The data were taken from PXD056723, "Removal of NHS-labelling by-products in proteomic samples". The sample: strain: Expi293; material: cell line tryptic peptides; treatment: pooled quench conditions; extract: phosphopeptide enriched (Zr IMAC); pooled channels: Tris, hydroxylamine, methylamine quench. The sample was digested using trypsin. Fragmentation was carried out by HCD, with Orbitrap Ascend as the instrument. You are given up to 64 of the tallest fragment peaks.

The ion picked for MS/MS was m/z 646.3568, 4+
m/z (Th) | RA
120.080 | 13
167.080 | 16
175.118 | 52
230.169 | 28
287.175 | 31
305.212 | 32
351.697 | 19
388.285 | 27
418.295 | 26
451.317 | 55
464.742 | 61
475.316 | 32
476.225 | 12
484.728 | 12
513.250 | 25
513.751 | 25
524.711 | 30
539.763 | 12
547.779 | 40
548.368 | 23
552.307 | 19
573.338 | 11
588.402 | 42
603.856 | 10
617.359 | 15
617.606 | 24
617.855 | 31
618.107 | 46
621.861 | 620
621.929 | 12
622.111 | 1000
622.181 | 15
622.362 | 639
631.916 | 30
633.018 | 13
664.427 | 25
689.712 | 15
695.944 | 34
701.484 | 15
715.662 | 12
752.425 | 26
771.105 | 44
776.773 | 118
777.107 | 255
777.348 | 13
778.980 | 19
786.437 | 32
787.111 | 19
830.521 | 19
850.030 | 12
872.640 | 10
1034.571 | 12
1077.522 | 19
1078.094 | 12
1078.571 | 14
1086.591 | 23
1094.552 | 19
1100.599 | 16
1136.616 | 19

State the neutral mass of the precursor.
That works out to 2581.398 Da: (m/z − 1.00728) × 4.

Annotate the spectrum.
175.118 = y1, 573.338 = y4, 287.175 = y4 2+, 351.697 = y5 2+, 464.742 = y7 2+, 418.295 = b1, 475.316 = b2, 588.402 = b3, 701.484 = b4, 830.521 = b5, 631.916 = b6 2+, 695.944 = b7 2+, 1094.552 = y9-H3PO4, 547.779 = y9-H3PO4 2+, 778.980 = b9-H3PO4 2+, 621.861 = prec-H3PO4 4+, 305.212 = tag ion, 622.111 = prec-H3PO4 4+ isotope, 622.362 = prec-H3PO4 4+ 2nd isotope

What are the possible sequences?
(+304.21)-LGILEK(+304.21)QPS(+79.97)PEEIRER
Chance of being right: 99%

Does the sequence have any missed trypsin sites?
2, on the C-terminal side of K6 and R14.